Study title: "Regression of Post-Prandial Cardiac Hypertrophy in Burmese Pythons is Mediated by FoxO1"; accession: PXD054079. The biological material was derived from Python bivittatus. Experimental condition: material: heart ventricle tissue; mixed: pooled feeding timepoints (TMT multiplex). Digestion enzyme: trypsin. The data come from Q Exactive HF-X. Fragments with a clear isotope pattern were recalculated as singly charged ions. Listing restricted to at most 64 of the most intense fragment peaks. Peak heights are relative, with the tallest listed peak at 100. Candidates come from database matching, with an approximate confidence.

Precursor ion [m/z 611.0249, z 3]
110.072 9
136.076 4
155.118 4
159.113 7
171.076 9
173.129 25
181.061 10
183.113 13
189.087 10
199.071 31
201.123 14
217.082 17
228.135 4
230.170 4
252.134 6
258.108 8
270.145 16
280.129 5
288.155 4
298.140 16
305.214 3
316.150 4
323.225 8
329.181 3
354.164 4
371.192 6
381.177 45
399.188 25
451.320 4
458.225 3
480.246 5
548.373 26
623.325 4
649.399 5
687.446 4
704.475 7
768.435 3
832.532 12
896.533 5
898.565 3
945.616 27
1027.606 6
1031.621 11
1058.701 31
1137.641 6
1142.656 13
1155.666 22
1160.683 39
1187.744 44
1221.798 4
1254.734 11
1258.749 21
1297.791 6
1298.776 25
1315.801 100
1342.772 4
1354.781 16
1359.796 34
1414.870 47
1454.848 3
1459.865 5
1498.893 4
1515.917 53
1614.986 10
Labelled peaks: 451.320 = y1 | 548.373 = y2 | 704.475 = y3 | 832.532 = y4 | 945.616 = y5 | 1058.701 = y6 | 1187.744 = y7 | 1315.801 = y8 | 1414.870 = y9 | 1515.917 = y10 | 1614.986 = y11 | 217.082 = b2 | 316.150 = b3 | 687.446 = y3-NH3 | 1297.791 = y8-H2O | 1298.776 = y8-NH3 | 649.399 = y8-H2O(2+) | 1498.893 = y10-NH3 | 199.071 = b2-H2O | 298.140 = b3-H2O | 399.188 = b4-H2O | 189.087 = a2 | 288.155 = a3 | 173.129 = internal VT-CO | 183.113 = internal VT-H2O | 201.123 = internal VT | 228.135 = internal VQ | 258.108 = internal QE | 329.181 = internal TVQ | 371.192 = internal QEI | 458.225 = internal TVQE | 305.214 = cleaved tag
Leading candidate: ESVTVQEILQRPK(+304.21)
Match confidence: firm, 99%
Competing matches: none
PTMs: a TMTpro tag on K13
Calculated mass: 1830.0536 Da
Bonds covered: 11 of 12
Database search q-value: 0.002
Neutral mass: 1830.053 Da
Order not shown by the fragments: E1-S2